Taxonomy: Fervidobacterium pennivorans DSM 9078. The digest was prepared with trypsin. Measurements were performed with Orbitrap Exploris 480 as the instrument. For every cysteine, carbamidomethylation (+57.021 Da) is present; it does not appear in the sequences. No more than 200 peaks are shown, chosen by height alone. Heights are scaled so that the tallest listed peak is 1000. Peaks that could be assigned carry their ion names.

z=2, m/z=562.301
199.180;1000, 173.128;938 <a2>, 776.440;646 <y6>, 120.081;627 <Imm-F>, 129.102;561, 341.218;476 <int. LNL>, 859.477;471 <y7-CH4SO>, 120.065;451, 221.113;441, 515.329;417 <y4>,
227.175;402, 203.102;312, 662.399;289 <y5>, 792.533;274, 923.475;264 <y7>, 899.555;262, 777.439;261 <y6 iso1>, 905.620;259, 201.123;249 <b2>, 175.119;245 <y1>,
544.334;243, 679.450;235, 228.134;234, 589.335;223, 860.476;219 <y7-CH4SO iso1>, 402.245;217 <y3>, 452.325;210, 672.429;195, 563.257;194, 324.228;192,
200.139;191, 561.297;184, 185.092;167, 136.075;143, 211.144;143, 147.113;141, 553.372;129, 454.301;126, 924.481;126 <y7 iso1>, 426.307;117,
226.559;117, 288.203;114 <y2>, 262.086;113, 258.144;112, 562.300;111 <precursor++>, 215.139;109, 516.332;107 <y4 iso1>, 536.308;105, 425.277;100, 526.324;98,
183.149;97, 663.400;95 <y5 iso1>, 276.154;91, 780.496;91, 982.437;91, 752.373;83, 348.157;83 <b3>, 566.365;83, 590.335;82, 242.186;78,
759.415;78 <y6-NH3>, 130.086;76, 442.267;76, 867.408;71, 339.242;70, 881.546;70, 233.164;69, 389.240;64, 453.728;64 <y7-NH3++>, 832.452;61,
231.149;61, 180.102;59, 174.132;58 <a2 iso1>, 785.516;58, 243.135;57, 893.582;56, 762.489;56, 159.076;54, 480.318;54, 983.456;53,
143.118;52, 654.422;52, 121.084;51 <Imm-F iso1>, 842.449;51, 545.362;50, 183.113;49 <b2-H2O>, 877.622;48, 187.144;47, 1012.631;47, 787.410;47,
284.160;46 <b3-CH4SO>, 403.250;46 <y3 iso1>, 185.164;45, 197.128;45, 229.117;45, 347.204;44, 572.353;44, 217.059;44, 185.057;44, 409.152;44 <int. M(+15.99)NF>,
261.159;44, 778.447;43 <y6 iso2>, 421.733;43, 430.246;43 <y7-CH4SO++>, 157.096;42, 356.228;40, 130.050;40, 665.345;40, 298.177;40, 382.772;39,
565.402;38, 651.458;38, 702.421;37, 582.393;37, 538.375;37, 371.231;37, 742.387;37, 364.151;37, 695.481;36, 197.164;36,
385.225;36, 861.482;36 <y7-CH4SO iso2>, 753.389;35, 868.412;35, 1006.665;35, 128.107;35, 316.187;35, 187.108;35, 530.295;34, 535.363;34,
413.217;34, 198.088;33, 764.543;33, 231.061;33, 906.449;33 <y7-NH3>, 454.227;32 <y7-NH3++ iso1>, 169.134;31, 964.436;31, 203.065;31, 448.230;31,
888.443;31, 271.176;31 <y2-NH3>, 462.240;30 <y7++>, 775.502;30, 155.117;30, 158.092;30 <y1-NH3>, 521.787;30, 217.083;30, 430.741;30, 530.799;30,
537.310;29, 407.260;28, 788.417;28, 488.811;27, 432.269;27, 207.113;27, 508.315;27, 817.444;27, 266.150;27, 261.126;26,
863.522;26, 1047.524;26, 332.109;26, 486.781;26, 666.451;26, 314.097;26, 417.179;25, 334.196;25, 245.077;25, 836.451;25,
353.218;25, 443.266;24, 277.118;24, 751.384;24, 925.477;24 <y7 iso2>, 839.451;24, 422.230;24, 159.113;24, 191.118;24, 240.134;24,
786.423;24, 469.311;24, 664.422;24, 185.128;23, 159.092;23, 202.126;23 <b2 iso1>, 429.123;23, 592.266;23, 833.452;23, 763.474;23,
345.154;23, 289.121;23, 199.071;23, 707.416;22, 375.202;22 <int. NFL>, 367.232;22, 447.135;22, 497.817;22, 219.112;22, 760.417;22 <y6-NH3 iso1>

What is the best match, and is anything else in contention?
1) SLM(+15.99)NFLNLR (confidence 0.99)
Probable co-eluting peptide: KLEAFLDDSEFLEK, 3+, precursor 561.95. Ions: y1 (147.113), b2 (242.186), y2 (276.154), b3 (371.231), y3 (389.240), b4 (442.267), y4 (536.308), b5 (589.335), y5 (665.345), b6 (702.421), b7 (817.444), y7 (867.408), y8 (982.437)